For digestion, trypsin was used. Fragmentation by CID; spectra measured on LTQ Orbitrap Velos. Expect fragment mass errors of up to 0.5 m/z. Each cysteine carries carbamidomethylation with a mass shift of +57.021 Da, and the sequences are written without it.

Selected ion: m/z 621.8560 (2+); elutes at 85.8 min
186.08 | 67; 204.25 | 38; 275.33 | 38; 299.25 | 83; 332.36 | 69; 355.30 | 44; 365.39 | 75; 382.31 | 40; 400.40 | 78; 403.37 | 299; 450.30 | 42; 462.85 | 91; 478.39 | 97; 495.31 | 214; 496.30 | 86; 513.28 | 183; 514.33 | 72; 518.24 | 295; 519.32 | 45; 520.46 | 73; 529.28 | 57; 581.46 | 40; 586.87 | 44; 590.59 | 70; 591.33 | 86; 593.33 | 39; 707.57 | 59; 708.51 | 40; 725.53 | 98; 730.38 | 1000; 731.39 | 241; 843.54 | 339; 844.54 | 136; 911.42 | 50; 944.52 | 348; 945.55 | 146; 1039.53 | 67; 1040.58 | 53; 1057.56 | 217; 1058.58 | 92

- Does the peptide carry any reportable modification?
  Negative.

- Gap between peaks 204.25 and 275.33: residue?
  The residue matching the gap of 71.08 is alanine (A), residue mass 71.04.

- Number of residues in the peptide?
  Residue count: 13.

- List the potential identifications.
  GQLTLIVDAGAGK, 99%

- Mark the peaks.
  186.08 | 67 ?; 204.25 | 38 y2; 275.33 | 38 y3; 299.25 | 83 b3; 332.36 | 69 y4; 355.30 | 44 ?; 365.39 | 75 ?; 382.31 | 40 b4-H2O; 400.40 | 78 b4; 403.37 | 299 y5; 450.30 | 42 ?; 462.85 | 91 ?; 478.39 | 97 ?; 495.31 | 214 b5-H2O; 496.30 | 86 ?; 513.28 | 183 b5; 514.33 | 72 b5 isotope; 518.24 | 295 y6; 519.32 | 45 y6 isotope; 520.46 | 73 ?; 529.28 | 57 y11++; 581.46 | 40 ?; 586.87 | 44 ?; 590.59 | 70 ?; 591.33 | 86 ?; 593.33 | 39 y12++; 707.57 | 59 b7-H2O; 708.51 | 40 ?; 725.53 | 98 b7; 730.38 | 1000 y8; 731.39 | 241 y8 isotope; 843.54 | 339 y9; 844.54 | 136 y9 isotope; 911.42 | 50 b9; 944.52 | 348 y10; 945.55 | 146 y10 isotope; 1039.53 | 67 ?; 1040.58 | 53 ?; 1057.56 | 217 y11; 1058.58 | 92 y11 isotope